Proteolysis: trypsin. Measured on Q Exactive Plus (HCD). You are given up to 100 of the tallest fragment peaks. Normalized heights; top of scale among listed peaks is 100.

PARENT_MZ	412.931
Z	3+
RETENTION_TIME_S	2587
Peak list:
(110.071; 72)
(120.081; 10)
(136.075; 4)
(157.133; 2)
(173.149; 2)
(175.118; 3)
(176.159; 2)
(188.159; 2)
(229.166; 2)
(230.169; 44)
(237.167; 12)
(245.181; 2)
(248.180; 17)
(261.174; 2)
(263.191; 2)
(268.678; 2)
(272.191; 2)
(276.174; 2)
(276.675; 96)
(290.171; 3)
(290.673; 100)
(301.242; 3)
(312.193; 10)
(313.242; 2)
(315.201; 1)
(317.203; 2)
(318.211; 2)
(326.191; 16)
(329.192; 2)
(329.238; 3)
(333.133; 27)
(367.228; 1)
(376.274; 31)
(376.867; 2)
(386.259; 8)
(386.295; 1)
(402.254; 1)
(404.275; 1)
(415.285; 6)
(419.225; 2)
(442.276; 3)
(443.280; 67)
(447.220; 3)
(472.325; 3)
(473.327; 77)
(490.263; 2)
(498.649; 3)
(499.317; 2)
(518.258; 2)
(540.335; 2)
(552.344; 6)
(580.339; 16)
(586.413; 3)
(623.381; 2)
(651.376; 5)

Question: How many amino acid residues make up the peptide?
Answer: It has 8 residues.

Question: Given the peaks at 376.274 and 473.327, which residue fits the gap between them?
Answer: The gap amounts to 97.053; the matching residue is proline (P) at residue mass 97.053.

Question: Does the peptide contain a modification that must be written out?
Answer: Yes. On the peptide: a TMT 6/10/11-plex tag on the N-terminus and a TMT 6/10/11-plex tag on K8.

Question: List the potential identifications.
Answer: (tmt)-VGGHALPK(tmt) (99%)

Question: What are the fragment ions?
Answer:
ion	m/z
Imm-H	110.07
intact tag	230.17
y2++	237.17
b4++	290.67
a1	301.24
b5++	326.19
b1	329.24
y1	376.27
b2	386.26
a3	415.29
b3	443.28
y2	473.33
a4	552.34
b4	580.34
y3	586.41
a5	623.38
b5	651.38